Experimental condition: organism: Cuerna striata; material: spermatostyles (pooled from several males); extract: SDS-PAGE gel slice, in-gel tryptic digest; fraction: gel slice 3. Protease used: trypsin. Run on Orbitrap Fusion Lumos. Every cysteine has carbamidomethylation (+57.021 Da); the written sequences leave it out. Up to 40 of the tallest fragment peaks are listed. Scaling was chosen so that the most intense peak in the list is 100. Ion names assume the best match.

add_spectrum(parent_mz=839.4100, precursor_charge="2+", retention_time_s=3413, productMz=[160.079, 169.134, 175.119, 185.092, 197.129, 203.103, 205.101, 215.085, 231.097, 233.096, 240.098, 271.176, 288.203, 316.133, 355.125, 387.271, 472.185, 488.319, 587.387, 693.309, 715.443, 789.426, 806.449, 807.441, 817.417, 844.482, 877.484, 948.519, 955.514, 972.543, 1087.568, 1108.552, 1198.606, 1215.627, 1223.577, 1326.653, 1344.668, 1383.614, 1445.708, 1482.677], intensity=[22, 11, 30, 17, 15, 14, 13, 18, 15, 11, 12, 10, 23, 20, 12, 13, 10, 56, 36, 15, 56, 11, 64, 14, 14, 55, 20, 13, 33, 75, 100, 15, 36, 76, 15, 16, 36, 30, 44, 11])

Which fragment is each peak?
* 175.12 = y_1
* 288.20 = y_2
* 387.27 = y_3
* 488.32 = y_4
* 587.39 = y_5
* 715.44 = y_6
* 844.48 = y_7
* 972.54 = y_8
* 1087.57 = y_9
* 1215.63 = y_10
* 1344.67 = y_11
* 1445.71 = y_12
* 233.10 = b_2
* 271.18 = y_2-NH3
* 955.51 = y_8-NH3
* 1198.61 = y_10-NH3
* 1326.65 = y_11-H2O
* 215.09 = b_2-H2O
* 316.13 = b_3-H2O
* 205.10 = a_2
* 185.09 = int(TT-H2O)
* 203.10 = int(TT)
* 231.10 = int(TE)

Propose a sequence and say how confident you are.
1) MTTEQDQEQVTVLR - confident